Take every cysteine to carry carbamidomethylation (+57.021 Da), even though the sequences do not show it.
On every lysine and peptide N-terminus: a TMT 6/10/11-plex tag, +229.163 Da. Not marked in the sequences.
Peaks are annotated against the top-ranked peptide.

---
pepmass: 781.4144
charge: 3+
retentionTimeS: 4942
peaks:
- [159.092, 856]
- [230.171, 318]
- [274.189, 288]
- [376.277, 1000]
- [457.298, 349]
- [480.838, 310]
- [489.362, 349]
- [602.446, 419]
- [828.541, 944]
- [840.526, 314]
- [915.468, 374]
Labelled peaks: 376.277: y1 | 489.362: y2 | 602.446: y3 | 828.541: y5 | 457.298: b2 | 915.468: b6 | 159.092: immonium W | 230.171: cleaved tag
Proposed peptides: {"NLIDDDGNNQWPEILK": "good"}
Mods: only the fixed ones
Elemental formula: C98[13C]8H166N24[15N]2O33
Theoretical neutral mass: 2341.2320 Da
Backbone bonds with an ion: 6 of 15
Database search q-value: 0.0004
Protein match: Importin-5 (kpnb3, B8JHR9)
Protein positions: 115-130
Protein's organism: Danio rerio
Precursor neutral mass: 2341.221 Da

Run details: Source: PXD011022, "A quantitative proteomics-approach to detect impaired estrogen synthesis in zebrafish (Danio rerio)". This sample is of Danio rerio origin. Recorded for this sample: material: testis; time: 21 days exposure. Proteins were cut into peptides with trypsin. Acquisition instrument: Q Exactive.